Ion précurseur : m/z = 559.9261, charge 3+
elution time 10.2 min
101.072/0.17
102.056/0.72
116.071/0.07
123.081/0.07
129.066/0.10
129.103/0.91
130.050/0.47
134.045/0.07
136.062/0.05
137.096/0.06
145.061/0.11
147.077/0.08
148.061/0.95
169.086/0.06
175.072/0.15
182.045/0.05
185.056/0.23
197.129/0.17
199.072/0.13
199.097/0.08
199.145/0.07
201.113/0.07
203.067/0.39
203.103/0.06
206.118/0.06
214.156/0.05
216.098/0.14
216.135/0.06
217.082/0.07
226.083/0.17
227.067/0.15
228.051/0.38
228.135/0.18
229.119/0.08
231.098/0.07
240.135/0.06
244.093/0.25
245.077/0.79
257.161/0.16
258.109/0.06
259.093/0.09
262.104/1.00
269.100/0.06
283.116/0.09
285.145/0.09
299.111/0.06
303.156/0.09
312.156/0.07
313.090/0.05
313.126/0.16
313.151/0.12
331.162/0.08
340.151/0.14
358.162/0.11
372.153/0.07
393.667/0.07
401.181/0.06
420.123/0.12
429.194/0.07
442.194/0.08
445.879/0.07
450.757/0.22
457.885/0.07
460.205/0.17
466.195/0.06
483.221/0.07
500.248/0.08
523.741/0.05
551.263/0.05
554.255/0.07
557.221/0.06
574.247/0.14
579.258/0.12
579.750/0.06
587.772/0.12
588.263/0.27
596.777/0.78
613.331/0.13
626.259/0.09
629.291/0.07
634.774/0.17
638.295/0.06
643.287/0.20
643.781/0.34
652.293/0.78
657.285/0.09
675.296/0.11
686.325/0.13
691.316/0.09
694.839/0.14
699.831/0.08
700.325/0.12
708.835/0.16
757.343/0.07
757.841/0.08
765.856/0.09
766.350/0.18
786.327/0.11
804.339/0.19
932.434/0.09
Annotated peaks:
ion	m/z
y_1	148.061
y_2	262.104
b_2	203.067
b_3	331.162
b_4	460.205
b_5	574.247
b_6	675.296
b_7	804.339
b_8	932.434
b_9²⁺	523.741
b_10²⁺	588.263
b_11²⁺	652.293
b_12²⁺	708.835
b_13²⁺	765.856
y_1-H2O	130.050
y_2-H2O	244.093
y_2-NH3	245.077
y_3-NH3	358.162
b_2-H2O	185.056
b_3-H2O	313.151
b_4-H2O	442.194
b_5-NH3	557.221
b_6-H2O	657.285
b_7-H2O	786.327
b_7-H2O²⁺	393.667
b_10-H2O²⁺	579.258
b_10-NH3²⁺	579.750
b_11-H2O²⁺	643.287
b_11-NH3²⁺	643.781
b_12-H2O²⁺	699.831
b_12-NH3²⁺	700.325
b_13-NH3²⁺	757.343
a_2	175.072
prec-NH3³⁺	554.255
int TE-CO	203.103
int NT	216.098
int SK	216.135
int IN	228.135
int TE	231.098
int EQ	258.109
int NEQ	372.153
int KNEQ	500.248
immonium Q	101.072
immonium E	102.056
b_13-NH3²⁺ M+1	757.841
Peptide candidates:
* DSKENTEKNEQINE - 99%
Modified residues: none
Elemental formula: C66H108N20O31
Intensity explained: 58%
Protein match: Secretogranin-2 (Scg2, Q03517)
Position in protein: 269-282
Taxon: Mus musculus
Observed mass: 1676.756 Da
Residues the ladder does not order: D1-S2

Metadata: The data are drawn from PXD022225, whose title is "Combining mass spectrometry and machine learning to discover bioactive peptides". The sample was taken from Mus musculus. Experimental condition: material: brain; strain: C57BL/KS; genotype: Lepr db/+; health: lean control; time: age 15 weeks. Digestion enzyme: none used. Peptides were fragmented with HCD.